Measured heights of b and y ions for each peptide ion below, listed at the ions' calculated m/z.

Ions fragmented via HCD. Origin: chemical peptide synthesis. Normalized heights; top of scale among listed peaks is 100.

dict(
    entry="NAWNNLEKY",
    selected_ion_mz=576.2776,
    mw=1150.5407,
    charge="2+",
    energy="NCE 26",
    peakList={966.4680: (100, "y7"), 780.3887: (50, "y6"), 186.0873: (35, "b2"), 310.1761: (29, "y2"), 182.0812: (27, "y1"), 372.1666: (20, "b3"), 483.7376: (14, "y7++"), 666.3457: (13, "y5"), 439.2187: (12, "y3"), 1037.5051: (8, "y8"), 552.3028: (7, "y4"), 842.3792: (7, "b7"), 713.3365: (6, "b6"), 519.2562: (5, "y8++"), 486.2096: (2, "b4"), 600.2525: (2, "b5")}
)

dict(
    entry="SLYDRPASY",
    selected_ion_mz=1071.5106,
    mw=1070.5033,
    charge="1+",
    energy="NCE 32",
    peakList={593.3042: (100, "y5"), 635.3148: (79, "b5"), 437.2031: (47, "y4"), 201.1234: (16, "b2"), 890.4366: (15, "b8"), 269.1132: (10, "y2"), 479.2137: (7, "b4"), 708.3311: (7, "y6"), 803.4046: (5, "b7"), 364.1867: (5, "b3"), 871.3945: (3, "y7")}
)

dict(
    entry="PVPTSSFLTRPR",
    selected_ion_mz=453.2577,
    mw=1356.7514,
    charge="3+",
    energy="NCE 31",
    peakList={581.3224: (100, "y10++"), 532.7960: (21, "y9++"), 482.2722: (11, "y8++"), 197.1284: (9, "b2"), 272.1717: (3, "y2"), 630.8566: (3, "y11++"), 963.5370: (2, "y8"), 175.1190: (2, "y1"), 642.4045: (2, "y5"), 1064.5847: (2, "y9"), 529.3205: (2, "y4"), 438.7561: (2, "y7++"), 876.5050: (1, "y7"), 789.4730: (1, "y6"), 395.2401: (1, "y6++"), 428.2728: (1, "y3"), 294.1812: (1, "b3"), 321.7059: (1, "y5++")}
)

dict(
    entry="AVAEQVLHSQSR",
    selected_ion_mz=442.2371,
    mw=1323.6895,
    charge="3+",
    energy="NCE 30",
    peakList={577.7993: (100, "y10++"), 614.3005: (89, "y5"), 727.3846: (81, "y6"), 477.2416: (51, "y4"), 171.1128: (45, "b2"), 826.4530: (34, "y7"), 542.2807: (21, "y9++"), 307.6539: (18, "y5++"), 477.7594: (17, "y8++"), 954.5115: (17, "y8"), 364.1959: (11, "y6++"), 413.7301: (10, "y7++"), 175.1190: (7, "y1"), 390.2096: (6, "y3"), 262.1510: (5, "y2"), 627.3335: (5, "y11++"), 242.1499: (4, "b3"), 1083.5542: (1, "y9")}
)

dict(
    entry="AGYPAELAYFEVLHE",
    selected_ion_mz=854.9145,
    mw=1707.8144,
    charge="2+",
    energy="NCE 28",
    peakList={709.3535: (100, "y12++"), 1007.4833: (39, "y8"), 936.4462: (36, "y7"), 773.3828: (25, "y6"), 1417.6998: (22, "y12"), 790.8852: (20, "y13++"), 1120.5674: (20, "y9"), 1249.6100: (19, "y10"), 148.0604: (14, "y1"), 292.1292: (13, "b3"), 497.2718: (10, "y4"), 285.1194: (10, "y2"), 398.2034: (9, "y3"), 702.3457: (9, "b7"), 460.2191: (8, "b5")}
)

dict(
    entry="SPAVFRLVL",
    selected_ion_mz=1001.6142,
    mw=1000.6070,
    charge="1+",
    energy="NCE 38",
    peakList={256.1292: (100, "b3"), 355.1976: (42, "b4"), 658.3671: (39, "b6"), 185.0921: (22, "b2"), 502.2660: (10, "b5"), 771.4512: (9, "b7"), 870.5196: (9, "b8"), 647.4239: (8, "y5"), 500.3555: (7, "y4"), 914.5822: (4, "y8"), 746.4923: (3, "y6"), 817.5294: (3, "y7"), 231.1703: (1, "y2")}
)